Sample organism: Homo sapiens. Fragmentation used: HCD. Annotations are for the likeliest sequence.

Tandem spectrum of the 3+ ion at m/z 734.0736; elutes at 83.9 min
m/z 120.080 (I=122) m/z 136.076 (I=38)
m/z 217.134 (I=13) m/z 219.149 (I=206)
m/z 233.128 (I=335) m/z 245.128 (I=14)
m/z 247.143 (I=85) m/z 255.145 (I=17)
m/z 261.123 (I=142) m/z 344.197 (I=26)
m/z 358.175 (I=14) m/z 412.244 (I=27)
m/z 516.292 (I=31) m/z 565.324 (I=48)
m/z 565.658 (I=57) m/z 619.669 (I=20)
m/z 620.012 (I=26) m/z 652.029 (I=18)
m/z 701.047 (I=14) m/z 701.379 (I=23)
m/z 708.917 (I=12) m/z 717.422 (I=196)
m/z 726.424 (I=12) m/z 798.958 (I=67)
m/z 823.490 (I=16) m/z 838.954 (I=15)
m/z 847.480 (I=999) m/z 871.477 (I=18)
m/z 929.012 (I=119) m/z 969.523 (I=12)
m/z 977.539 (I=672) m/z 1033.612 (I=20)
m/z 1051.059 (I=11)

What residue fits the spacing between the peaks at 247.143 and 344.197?
Peak-to-peak difference 97.054; matches proline (P), residue mass 97.053.

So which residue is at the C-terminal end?
R = arginine.

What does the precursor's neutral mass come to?
The value is 2199.199 Da, the product of (m/z − 1.00728) and 3.

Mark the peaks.
y4: 516.29
y6: 726.42
y7++: 412.24
y9: 1033.61
y12++: 717.42
y13++: 798.96
y14++: 847.48
y15++: 929.01
y16++: 977.54
y16+++: 652.03
y17+++: 701.05
b2: 247.14
b3: 344.20
y2-NH3: 255.15
a2: 219.15
int FP-CO: 217.13
int PY-CO: 233.13
int FP: 245.13
int PY: 261.12
int PYP: 358.18
imm F: 120.08
imm Y: 136.08
y17+++ isotope: 701.38

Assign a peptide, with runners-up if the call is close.
VFPYPYPFRPLPPIPFPR (99%)